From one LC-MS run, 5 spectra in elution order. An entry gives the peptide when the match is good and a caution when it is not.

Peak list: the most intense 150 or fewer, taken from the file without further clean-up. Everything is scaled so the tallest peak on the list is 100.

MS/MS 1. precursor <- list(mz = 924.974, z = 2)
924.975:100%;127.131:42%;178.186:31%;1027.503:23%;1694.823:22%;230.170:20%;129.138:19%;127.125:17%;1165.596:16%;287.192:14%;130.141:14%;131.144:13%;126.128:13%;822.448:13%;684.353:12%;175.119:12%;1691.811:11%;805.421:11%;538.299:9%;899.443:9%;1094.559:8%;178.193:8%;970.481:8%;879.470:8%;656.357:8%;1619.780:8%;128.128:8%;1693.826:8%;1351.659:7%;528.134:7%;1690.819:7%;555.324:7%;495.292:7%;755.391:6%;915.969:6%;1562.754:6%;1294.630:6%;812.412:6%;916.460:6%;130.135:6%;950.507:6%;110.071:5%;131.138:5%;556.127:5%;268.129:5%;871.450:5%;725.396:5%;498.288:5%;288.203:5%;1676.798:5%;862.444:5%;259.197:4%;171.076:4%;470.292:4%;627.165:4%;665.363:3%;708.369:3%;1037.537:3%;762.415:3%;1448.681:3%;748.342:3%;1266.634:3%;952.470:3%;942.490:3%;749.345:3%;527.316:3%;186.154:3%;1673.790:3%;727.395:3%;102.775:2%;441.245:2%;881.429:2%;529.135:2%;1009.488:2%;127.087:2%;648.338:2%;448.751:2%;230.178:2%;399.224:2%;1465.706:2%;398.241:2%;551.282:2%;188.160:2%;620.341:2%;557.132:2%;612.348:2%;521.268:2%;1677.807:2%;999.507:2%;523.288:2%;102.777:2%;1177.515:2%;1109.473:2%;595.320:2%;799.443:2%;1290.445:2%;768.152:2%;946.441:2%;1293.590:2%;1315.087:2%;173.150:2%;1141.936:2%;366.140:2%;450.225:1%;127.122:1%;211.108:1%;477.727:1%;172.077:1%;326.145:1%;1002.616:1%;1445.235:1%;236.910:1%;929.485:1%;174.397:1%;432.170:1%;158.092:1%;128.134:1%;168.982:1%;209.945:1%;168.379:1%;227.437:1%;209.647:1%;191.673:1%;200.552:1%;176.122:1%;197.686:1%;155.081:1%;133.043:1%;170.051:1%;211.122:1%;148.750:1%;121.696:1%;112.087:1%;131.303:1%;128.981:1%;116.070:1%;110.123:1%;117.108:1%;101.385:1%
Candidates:
* [TMT6plex]-GPNGEAGSAGPP[Oxidation]GPP[Oxidation]GLR (confidence 75%)
Measured neutral mass: 1847.933 Da
Peaks accounted for:
- y1, 175.119
- y2, 288.203
- y5, 555.324
- y6, 612.348
- y7, 725.396
- y8, 822.448
- y9, 879.470
- y10, 950.507
- y11, 1037.537
- y12, 1094.559
- y13, 1165.596
- y15, 1351.659
- y16, 1465.706
- y17, 1562.754
- b1, 287.192
- b3, 498.288
- b5, 684.353
- b6, 755.391
- b7, 812.412
- b8, 899.443
- b9, 970.481
- b10, 1027.503
- b13, 1294.630
- y1-NH3, 158.092
- y4-NH3, 441.245
- y5-NH3, 538.299
- y6-NH3, 595.320
- y7-NH3, 708.369
- y8-NH3, 805.421
- y9-NH3, 862.444
- y16-NH3, 1448.681
- b8-H2O, 881.429
- b9-H2O, 952.470
- b10-H2O, 1009.488
- a1, 259.197
- a3, 470.292
- a5, 656.357
- a6, 727.395
- a8, 871.450
- a9, 942.490
- a10, 999.507
- a13, 1266.634
- precursor-H2O 2+, 915.969
- precursor-NH3 2+, 916.460
- precursor 2+, 924.975
- internal-GP-CO, 127.087
- internal-GP, 155.081
- internal-P[Oxidation]G, 171.076
- internal-PP[Oxidation], 211.108
- internal-GPP[Oxidation], 268.129
- internal-P[Oxidation]GPP[Oxidation]GL, 551.282
- imm. R-NH3, 112.087
- cleaved tag, 230.170
- tag reporter, 126.128
- tag reporter, 127.122
- tag reporter, 127.125
- tag reporter, 127.131
- tag reporter, 128.128
- tag reporter, 128.134
- tag reporter, 129.138
- tag reporter, 130.135
- tag reporter, 130.141
- tag reporter, 131.138
- tag reporter, 131.144
- y1 isotope, 176.122

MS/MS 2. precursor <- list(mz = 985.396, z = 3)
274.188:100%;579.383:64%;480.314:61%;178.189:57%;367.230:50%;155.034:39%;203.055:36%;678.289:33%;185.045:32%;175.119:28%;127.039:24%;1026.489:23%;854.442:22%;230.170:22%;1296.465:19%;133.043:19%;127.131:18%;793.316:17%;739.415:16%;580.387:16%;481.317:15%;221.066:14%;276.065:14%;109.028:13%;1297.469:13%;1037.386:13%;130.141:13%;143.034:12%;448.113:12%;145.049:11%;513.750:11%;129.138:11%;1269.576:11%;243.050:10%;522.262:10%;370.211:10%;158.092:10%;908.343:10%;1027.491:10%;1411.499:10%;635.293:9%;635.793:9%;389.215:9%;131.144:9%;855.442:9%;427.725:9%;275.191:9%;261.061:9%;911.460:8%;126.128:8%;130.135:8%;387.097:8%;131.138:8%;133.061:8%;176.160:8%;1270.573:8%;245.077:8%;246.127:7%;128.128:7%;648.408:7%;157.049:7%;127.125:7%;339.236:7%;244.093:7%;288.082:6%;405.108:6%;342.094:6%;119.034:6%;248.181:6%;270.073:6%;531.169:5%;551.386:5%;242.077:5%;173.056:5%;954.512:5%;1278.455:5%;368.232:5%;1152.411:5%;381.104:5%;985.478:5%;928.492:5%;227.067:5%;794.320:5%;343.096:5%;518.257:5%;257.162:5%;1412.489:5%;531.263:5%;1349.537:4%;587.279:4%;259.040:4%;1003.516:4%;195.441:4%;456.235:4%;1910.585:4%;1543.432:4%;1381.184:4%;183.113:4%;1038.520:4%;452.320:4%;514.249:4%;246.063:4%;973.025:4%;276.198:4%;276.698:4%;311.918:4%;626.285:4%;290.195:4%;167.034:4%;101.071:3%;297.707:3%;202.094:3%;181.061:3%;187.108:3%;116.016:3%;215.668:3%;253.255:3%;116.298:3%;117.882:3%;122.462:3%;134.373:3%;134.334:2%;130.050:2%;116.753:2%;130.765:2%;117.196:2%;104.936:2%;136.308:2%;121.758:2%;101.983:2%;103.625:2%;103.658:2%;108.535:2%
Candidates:
* [TMT6plex]-HLVC[Carbamidomethyl]N[Deamidated]GDQDC[Carbamidomethyl]LDGSDEDDC[Carbamidomethyl]EDVR picked at isotope +1 (confidence 90%)
Mods: a TMT 6/10/11-plex tag on the N-terminus, carbamidomethylation on C4, deamidation on N5, carbamidomethylation on C10 and carbamidomethylation on C19 | Intensity explained: 64% | Measured neutral mass: 2953.166 Da (M+1 peak)
Peaks accounted for:
- y1, 175.119
- y2, 274.188
- y3, 389.215
- y4, 518.257
- y5, 678.289
- y6, 793.316
- y7, 908.343
- y8, 1037.386
- y9, 1152.411
- y11, 1296.465
- y12, 1411.499
- b1, 367.230
- b2, 480.314
- b3, 579.383
- b3 2+, 290.195
- b4, 739.415
- b4 2+, 370.211
- b5, 854.442
- b5 2+, 427.725
- b6, 911.460
- b6 2+, 456.235
- b7, 1026.489
- b7 2+, 513.750
- b9, 1269.576
- b9 2+, 635.293
- y1-NH3, 158.092
- y2-NH3, 257.162
- y11-H2O, 1278.455
- b9-H2O 2+, 626.285
- a1, 339.236
- a2, 452.320
- a3, 551.386
- internal-N[Deamidated]G, 173.056
- internal-DE-H2O, 227.067
- internal-DQ, 244.093
- internal-DE, 245.077
- internal-C[Carbamidomethyl]N[Deamidated], 276.065
- internal-N[Deamidated]GD, 288.082
- internal-DC[Carbamidomethyl]E-H2O, 387.097
- internal-DC[Carbamidomethyl]E, 405.108
- internal-C[Carbamidomethyl]N[Deamidated]GD, 448.113
- imm. Q, 101.071
- imm. C(cam), 133.043
- cleaved tag, 230.170
- tag reporter, 126.128
- tag reporter, 127.125
- tag reporter, 127.131
- tag reporter, 128.128
- tag reporter, 129.138
- tag reporter, 130.135
- tag reporter, 130.141
- tag reporter, 131.138
- tag reporter, 131.144
- y2 isotope, 275.191
- b1 isotope, 368.232
- b2 isotope, 481.317
- b7 2+ isotope, 514.249
- b3 isotope, 580.387
- b9 2+ isotope, 635.793
- y6 isotope, 794.320
- b5 isotope, 855.442
- b7 isotope, 1027.491
- b9 isotope, 1270.573
- y11 isotope, 1297.469

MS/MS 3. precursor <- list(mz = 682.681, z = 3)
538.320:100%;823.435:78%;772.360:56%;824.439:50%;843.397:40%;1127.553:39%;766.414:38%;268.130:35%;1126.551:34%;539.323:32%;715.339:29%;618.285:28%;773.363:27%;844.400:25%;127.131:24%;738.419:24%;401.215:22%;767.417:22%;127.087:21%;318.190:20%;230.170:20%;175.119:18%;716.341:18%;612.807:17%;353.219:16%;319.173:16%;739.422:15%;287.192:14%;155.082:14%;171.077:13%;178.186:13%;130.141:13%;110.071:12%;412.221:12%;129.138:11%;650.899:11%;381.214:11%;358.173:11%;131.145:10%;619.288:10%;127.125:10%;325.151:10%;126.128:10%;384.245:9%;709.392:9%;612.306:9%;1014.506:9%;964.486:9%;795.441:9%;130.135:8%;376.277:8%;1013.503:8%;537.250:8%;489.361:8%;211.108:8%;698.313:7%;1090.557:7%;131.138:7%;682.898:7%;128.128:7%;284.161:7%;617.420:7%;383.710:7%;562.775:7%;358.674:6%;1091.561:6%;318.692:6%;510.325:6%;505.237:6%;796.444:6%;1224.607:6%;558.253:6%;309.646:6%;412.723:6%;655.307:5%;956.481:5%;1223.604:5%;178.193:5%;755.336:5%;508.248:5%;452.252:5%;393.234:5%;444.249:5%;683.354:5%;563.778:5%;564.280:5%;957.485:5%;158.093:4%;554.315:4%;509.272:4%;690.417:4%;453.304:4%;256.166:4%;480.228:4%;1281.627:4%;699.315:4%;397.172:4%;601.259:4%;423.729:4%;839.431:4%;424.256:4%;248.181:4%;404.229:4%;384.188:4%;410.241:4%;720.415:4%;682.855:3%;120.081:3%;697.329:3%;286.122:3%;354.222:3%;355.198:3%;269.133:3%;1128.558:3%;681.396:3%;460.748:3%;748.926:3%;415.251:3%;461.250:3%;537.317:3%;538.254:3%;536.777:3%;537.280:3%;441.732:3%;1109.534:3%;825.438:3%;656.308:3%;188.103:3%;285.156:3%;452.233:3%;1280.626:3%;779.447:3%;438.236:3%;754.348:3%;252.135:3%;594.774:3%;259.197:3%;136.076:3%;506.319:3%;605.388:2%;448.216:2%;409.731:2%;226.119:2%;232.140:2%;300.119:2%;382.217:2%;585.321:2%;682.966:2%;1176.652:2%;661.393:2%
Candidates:
* [TMT6plex]-GPPGPMGPP[Oxidation]GLAGPP[Oxidation]GESGR (confidence 90%)
Mods: a TMT 6/10/11-plex tag on the N-terminus, oxidation on P9 and oxidation on P15 | Intensity explained: 77% | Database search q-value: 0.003 | Measured neutral mass: 2045.021 Da
Peaks accounted for:
- y1, 175.119
- y2, 232.140
- y3, 319.173
- y4, 448.216
- y5, 505.237
- y6, 618.285
- y6 2+, 309.646
- y7, 715.339
- y7 2+, 358.173
- y8, 772.360
- y9, 843.397
- y10, 956.481
- y11, 1013.503
- y12, 1126.551
- y13, 1223.604
- y13 2+, 612.306
- y14, 1280.626
- b1, 287.192
- b2, 384.245
- b4, 538.320
- b6, 766.414
- b7, 823.435
- b10, 1090.557
- y1-NH3, 158.093
- y6-NH3, 601.259
- y7-H2O, 697.329
- y7-NH3, 698.313
- y8-H2O, 754.348
- y8-NH3, 755.336
- y12-NH3, 1109.534
- a1, 259.197
- a3, 453.304
- a4, 510.325
- a6, 738.419
- a7, 795.441
- internal-PG-CO, 127.087
- internal-PG, 155.082
- internal-P[Oxidation]G, 171.077
- internal-PP[Oxidation], 211.108
- internal-AGP, 226.119
- internal-PPG, 252.135
- internal-GPP[Oxidation], 268.130
- internal-P[Oxidation]GL, 284.161
- internal-GPM, 286.122
- internal-P[Oxidation]GE, 300.119
- internal-GPP[Oxidation]G, 325.151
- internal-P[Oxidation]GLA, 355.198
- internal-PP[Oxidation]GL, 381.214
- internal-PP[Oxidation]GE, 397.172
- internal-P[Oxidation]GLAG, 412.221
- internal-PP[Oxidation]GLA, 452.252
- internal-PPGPM, 480.228
- internal-PP[Oxidation]GLAG, 509.272
- internal-PPGPMG, 537.250
- cleaved tag, 230.170
- tag reporter, 126.128
- tag reporter, 127.125
- tag reporter, 127.131
- tag reporter, 128.128
- tag reporter, 129.138
- tag reporter, 130.135
- tag reporter, 130.141
- tag reporter, 131.138
- tag reporter, 131.145
- internal-GPP[Oxidation] isotope, 269.133
- y7 2+ isotope, 358.674
- internal-PP[Oxidation]GL isotope, 382.217
- internal-PPGPMG isotope, 538.254
- b4 isotope, 539.323
- y6 isotope, 619.288
- y7-NH3 isotope, 699.315
- y7 isotope, 716.341
- a6 isotope, 739.422
- b6 isotope, 767.417
- y8 isotope, 773.363
- a7 isotope, 796.444
- b7 isotope, 824.439
- b7 2nd isotope, 825.438
- y9 isotope, 844.400
- y10 isotope, 957.485
- y11 isotope, 1014.506
- b10 isotope, 1091.561
- y12 isotope, 1127.553
- y12 2nd isotope, 1128.558
- y13 isotope, 1224.607
- y14 isotope, 1281.627

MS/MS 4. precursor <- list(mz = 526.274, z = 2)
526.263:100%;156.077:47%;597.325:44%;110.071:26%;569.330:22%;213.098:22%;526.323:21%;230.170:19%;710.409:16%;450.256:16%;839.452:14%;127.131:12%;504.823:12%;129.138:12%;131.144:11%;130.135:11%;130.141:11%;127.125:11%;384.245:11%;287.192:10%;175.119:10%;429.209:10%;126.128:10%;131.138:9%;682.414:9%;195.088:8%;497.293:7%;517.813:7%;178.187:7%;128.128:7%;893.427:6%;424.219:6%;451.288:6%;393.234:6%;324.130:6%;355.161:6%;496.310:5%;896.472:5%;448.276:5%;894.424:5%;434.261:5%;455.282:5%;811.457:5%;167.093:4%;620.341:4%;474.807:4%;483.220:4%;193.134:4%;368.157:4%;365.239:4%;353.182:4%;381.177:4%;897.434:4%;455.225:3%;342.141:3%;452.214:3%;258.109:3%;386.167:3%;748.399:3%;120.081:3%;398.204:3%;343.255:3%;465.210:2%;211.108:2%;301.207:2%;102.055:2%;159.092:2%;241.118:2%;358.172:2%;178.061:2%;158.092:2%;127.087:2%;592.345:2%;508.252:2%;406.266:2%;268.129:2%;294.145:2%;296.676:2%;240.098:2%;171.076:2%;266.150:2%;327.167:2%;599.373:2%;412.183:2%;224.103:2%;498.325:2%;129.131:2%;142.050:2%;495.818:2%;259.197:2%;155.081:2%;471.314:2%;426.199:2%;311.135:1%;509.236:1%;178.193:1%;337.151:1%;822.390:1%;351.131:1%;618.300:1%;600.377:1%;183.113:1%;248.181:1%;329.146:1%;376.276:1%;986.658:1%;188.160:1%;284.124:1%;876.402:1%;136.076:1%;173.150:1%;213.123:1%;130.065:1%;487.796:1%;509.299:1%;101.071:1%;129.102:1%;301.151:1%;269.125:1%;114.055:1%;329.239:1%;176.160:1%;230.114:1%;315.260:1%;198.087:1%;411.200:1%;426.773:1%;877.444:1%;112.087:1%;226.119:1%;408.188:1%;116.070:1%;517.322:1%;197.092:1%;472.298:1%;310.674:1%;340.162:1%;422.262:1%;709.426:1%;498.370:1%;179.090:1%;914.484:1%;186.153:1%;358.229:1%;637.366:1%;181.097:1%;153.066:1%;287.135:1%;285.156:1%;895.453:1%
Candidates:
* [TMT6plex]-YGFIEGH (confidence 98%)
Mods: a TMT 6/10/11-plex tag on the N-terminus | Intensity explained: 48% | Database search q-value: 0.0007 | Measured neutral mass: 1050.533 Da | Termini: one end was not made by the enzyme
Peaks accounted for:
- y1, 156.077
- y2, 213.098
- y3, 342.141
- y4, 455.225
- b1, 393.234
- b2, 450.256
- b3, 597.325
- b4, 710.409
- b5, 839.452
- b6, 896.472
- y2-H2O, 195.088
- y3-H2O, 324.130
- a1, 365.239
- a2, 422.262
- a3, 569.330
- a4, 682.414
- a5, 811.457
- imm. E, 102.055
- imm. H, 110.071
- imm. F, 120.081
- imm. Y, 136.076
- cleaved tag, 230.170
- tag reporter, 126.128
- tag reporter, 127.125
- tag reporter, 127.131
- tag reporter, 128.128
- tag reporter, 129.131
- tag reporter, 129.138
- tag reporter, 130.135
- tag reporter, 130.141
- tag reporter, 131.138
- tag reporter, 131.144

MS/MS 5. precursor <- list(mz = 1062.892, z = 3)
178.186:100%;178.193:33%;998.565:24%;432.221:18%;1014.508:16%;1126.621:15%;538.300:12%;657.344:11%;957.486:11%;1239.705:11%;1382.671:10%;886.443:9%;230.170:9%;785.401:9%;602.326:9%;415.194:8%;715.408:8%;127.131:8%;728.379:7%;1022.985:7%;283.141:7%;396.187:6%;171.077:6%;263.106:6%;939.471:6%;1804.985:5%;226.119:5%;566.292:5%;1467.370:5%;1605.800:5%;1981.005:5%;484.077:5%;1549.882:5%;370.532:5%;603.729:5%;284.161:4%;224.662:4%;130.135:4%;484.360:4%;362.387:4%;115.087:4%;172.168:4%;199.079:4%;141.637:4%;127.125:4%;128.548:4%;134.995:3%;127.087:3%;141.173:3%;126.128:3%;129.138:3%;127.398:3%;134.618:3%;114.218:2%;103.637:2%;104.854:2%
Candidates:
* [TMT6plex]-GPSGEAGTAGPP[Oxidation]GTP[Oxidation]GPQGLLGAP[Oxidation]GILGLP[Oxidation]GSR (confidence 35%)
Measured neutral mass: 3185.654 Da
Peaks accounted for:
- y4, 432.221
- y6, 602.326
- y7, 715.408
- y10, 998.565
- y12, 1126.621
- y13, 1239.705
- y19, 1804.985
- b5, 657.344
- b6, 728.379
- b7, 785.401
- b8, 886.443
- b9, 957.486
- b10, 1014.508
- b14, 1382.671
- y4-NH3, 415.194
- b9-H2O, 939.471
- internal-AGP, 226.119
- internal-GPQ, 283.141
- internal-P[Oxidation]GI, 284.161
- internal-P[Oxidation]GPQ, 396.187
- internal-P[Oxidation]GPQGL, 566.292
- cleaved tag, 230.170
- tag reporter, 126.128
- tag reporter, 127.125
- tag reporter, 127.131
- tag reporter, 129.138
- tag reporter, 130.135

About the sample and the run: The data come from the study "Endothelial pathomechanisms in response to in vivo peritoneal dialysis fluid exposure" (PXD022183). Sample source (organism): Homo sapiens. The study examines how exposure to conventional glucose-based peritoneal dialysis fluid changes the proteome of peritoneal vascular endothelium. Omental arterioles were micro-dissected from biopsies of children on peritoneal dialysis and of age-matched controls with normal renal function, then compared by TMT multiplexed proteomics; a parallel in vitro endothelial cell model tested dialysis fluid with and without alanyl-glutamine. The protease here was trypsin. Acquired on Q Exactive with HCD.